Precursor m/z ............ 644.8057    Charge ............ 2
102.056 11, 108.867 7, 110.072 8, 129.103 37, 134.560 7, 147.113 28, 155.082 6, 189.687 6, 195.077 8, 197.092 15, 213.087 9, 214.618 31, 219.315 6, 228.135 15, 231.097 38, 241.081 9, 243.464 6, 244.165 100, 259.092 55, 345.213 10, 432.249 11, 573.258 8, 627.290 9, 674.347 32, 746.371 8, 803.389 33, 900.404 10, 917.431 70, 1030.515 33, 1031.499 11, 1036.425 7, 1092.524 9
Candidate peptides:
* EELNENQSTPK - confident
PTMs: none
Molecular formula: C52H85N15O23
Bond coverage: 8 of 10
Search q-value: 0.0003
Organism: Mus musculus
Precursor neutral mass: 1287.597 Da
Fragment assignments:
m/z 102.056: a1+
m/z 129.103: y1-H2O+
m/z 147.113: y1+
m/z 228.135: internal LN
m/z 231.097: a2+
m/z 241.081: b2-H2O+
m/z 244.165: y2+
m/z 259.092: b2+
m/z 345.213: y3+
m/z 432.249: y4+
m/z 674.347: y6+
m/z 803.389: y7+
m/z 900.404: y8-NH3+
m/z 917.431: y8+
m/z 1030.515: y9+

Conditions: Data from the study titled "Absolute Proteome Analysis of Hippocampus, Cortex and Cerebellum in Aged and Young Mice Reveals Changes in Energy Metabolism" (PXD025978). In terms of species, the sample is from Mus musculus. Recorded for this sample: strain: C57BL/10J; extract: SDS lysate, MED FASP LysC and trypsin digest. enzyme=trypsin. Acquisition: HCD on Q Exactive HF.